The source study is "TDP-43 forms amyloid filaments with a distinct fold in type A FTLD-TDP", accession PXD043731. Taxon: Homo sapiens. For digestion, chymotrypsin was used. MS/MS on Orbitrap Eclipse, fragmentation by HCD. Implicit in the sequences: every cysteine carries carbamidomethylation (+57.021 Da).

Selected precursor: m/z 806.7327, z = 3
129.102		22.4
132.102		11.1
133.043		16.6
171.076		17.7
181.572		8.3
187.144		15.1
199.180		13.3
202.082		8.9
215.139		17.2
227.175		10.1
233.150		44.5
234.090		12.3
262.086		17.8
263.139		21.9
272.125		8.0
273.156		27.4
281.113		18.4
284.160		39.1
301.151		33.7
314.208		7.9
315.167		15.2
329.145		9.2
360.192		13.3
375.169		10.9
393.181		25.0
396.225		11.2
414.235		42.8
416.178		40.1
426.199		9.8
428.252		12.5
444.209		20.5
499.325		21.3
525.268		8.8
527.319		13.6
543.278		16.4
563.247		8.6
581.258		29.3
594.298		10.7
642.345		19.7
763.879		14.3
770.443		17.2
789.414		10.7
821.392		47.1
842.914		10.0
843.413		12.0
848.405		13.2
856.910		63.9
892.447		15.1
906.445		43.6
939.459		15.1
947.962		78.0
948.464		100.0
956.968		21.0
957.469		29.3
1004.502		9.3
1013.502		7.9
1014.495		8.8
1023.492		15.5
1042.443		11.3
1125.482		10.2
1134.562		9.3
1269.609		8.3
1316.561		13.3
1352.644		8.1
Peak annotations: 132.102 (y1) | 133.043 (immonium C(cam)) | 215.139 (y2-H2O) | 233.150 (y2) | 234.090 (int(CT-CO)) | 262.086 (int(CT)) | 314.208 (int(VTI)) | 375.169 (y3-H2O) | 393.181 (y3) | 426.199 (b5-H2O) | 444.209 (b5) | 525.268 (b6-H2O) | 543.278 (b6) | 763.879 (b15^2) | 770.443 (b8) | 821.392 (b16^2) | 856.910 (b17^2) | 892.447 (y8) | 906.445 (b18^2) | 947.962 (b19-H2O^2) | 948.464 (b19-H2O^2+i) | 956.968 (b19^2) | 957.469 (b19^2+i) | 1004.502 (b20-H2O^2) | 1013.502 (b20^2)
Best candidate: AGSLDVKVSETSSHQDAVTICTL
Confidence: 99%
Molecular formula: C100H168N28O39S
Calculated mass: 2417.1744 Da
Share of listed intensity explained: 51%
Backbone bonds with an ion: 11 of 22
Protein: Rap guanine nucleotide exchange factor 4 (RAPGEF4, Q8WZA2)
Residues: 85-107
Taxon: Homo sapiens
Precursor neutral mass: 2417.176 Da